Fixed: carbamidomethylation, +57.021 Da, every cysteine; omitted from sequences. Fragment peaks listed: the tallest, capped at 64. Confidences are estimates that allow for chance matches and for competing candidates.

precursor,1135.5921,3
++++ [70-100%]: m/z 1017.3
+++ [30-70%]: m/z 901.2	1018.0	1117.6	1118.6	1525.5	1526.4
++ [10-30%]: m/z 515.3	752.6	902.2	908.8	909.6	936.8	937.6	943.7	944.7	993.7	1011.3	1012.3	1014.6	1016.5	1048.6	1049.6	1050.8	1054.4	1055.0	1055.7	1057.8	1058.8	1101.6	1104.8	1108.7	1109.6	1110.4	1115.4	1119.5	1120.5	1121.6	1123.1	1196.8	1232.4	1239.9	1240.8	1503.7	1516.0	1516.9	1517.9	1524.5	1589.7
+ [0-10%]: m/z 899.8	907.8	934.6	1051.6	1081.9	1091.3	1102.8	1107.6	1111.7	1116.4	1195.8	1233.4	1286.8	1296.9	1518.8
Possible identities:
  NQLPSGSELSLYDIAP[Oxidation]VTPGVAVDLSHIPTAVK: 0.15
  NQLPSGSELSLYDIAPVTP[Oxidation]GVAVDLSHIPTAVK: 0.15
  something unlisted: 0.70
Neutral mass: 3403.754 Da
Fragment annotation (top candidate):
y(5): 515.3
y(15): 1503.7
y(15)(2+): 752.6
y(21)(2+): 1058.8
y(23)(2+): 1196.8
y(25)(2+): 1296.9
y(30)(2+): 1525.5
y(30)(3+): 1017.3
b(17)(2+): 901.2

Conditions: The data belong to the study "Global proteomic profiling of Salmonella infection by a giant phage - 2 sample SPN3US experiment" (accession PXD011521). Proteins were cut into peptides with trypsin. Instrument | LTQ Orbitrap Velos. The fragment scans are low resolution (about ±0.5 m/z).